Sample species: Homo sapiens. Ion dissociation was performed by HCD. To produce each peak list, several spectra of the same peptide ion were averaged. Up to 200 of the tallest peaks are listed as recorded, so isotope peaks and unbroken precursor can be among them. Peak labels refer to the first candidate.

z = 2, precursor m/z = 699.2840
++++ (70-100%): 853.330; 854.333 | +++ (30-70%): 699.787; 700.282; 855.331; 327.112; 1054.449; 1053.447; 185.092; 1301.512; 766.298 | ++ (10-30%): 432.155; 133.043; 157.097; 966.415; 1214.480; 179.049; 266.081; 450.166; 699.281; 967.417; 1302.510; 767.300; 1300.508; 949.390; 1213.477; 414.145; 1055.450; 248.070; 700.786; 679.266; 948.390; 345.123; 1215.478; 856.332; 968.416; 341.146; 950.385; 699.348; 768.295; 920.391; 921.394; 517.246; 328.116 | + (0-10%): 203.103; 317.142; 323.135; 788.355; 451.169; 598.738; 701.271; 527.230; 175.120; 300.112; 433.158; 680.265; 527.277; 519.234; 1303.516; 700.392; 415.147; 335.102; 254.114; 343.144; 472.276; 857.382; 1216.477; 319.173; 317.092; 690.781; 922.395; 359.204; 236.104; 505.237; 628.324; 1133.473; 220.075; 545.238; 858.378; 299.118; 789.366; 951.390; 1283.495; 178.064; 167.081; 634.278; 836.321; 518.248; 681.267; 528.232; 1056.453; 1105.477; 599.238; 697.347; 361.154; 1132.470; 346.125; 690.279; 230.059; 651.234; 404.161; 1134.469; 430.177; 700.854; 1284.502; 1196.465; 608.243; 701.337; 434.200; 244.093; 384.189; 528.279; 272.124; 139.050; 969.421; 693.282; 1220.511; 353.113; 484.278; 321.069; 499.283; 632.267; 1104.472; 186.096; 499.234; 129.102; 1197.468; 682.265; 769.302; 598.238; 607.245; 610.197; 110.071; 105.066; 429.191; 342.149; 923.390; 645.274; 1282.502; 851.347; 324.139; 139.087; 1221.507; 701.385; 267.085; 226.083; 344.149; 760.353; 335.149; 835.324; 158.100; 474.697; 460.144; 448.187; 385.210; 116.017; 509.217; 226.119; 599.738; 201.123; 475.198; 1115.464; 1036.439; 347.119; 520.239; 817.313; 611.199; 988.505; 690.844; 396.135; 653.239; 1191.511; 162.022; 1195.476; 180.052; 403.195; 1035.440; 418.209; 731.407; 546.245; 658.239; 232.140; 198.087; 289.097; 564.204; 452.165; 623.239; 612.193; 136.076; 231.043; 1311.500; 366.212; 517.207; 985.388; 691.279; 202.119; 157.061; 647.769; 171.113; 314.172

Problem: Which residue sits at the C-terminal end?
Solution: Serine, i.e. S.

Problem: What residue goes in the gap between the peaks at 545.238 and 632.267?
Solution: Taking the difference yields 87.029, in agreement with serine (S), residue mass 87.032.

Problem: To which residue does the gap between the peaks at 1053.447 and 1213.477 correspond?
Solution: Observed difference: 160.030. Matching residue: cysteine (C) with carbamidomethylation. Residue mass: 160.031.

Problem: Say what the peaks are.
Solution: 203.103 y2; 359.204 y3; 519.234 y4; 679.266 y5; 766.298 y6; 853.330 y7; 966.415 y8; 1053.447 y9; 527.230 y9++; 1213.477 y10; 607.245 y10++; 1300.508 y11; 185.092 b2; 345.123 b3; 432.155 b4; 545.238 b5; 632.267 b6; 1195.476 b10; 598.238 b10++; 835.324 y7-H2O; 949.390 y8-NH3; 1035.440 y9-H2O; 1282.502 y11-H2O; 167.081 b2-H2O; 327.112 b3-H2O; 414.145 b4-H2O; 157.097 a2; 404.161 a4; 517.246 a5; 690.279 precursor-H2O++; 699.281 precursor++; 201.123 int SI; 220.075 int SC(+57.02)-CO; 230.059 int SC(+57.02)-H2O; 248.070 int SC(+57.02); 317.092 int SC(+57.02)S-H2O; 317.142 int C(+57.02)R; 321.069 int C(+57.02)C(+57.02); 335.102 int SC(+57.02)S; 343.144 int C(+57.02)SI-H2O; 361.154 int C(+57.02)SI; 448.187 int SC(+57.02)SI; 564.204 int SC(+57.02)C(+57.02)R; 133.043 imm(C(cam)); 158.100 a2 isotope; 186.096 b2 isotope; 328.116 b3-H2O isotope; 344.149 int C(+57.02)SI-H2O isotope; 346.125 b3 isotope; 415.147 b4-H2O isotope; 433.158 b4 isotope; 518.248 a5 isotope; 520.239 y4 isotope; 546.245 b5 isotope; 680.265 y5 isotope; 681.267 y5 2nd isotope; 682.265 y5 3rd isotope; 690.781 precursor-H2O++ isotope; 691.279 precursor-H2O++ 2nd isotope; 767.300 y6 isotope; 768.295 y6 2nd isotope; 769.302 y6 3rd isotope; 854.333 y7 isotope; 855.331 y7 2nd isotope; 856.332 y7 3rd isotope; 950.385 y8-NH3 isotope; 951.390 y8-NH3 2nd isotope; 967.417 y8 isotope; 968.416 y8 2nd isotope; 969.421 y8 3rd isotope; 1036.439 y9-H2O isotope; 1054.449 y9 isotope; 1055.450 y9 2nd isotope; 1056.453 y9 3rd isotope; 1214.480 y10 isotope; 1215.478 y10 2nd isotope; 1216.477 y10 3rd isotope; 1301.512 y11 isotope; 1302.510 y11 2nd isotope; 1303.516 y11 3rd isotope

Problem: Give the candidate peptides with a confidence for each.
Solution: PSC(+57.02)SISSC(+57.02)C(+57.02)RPS 0.99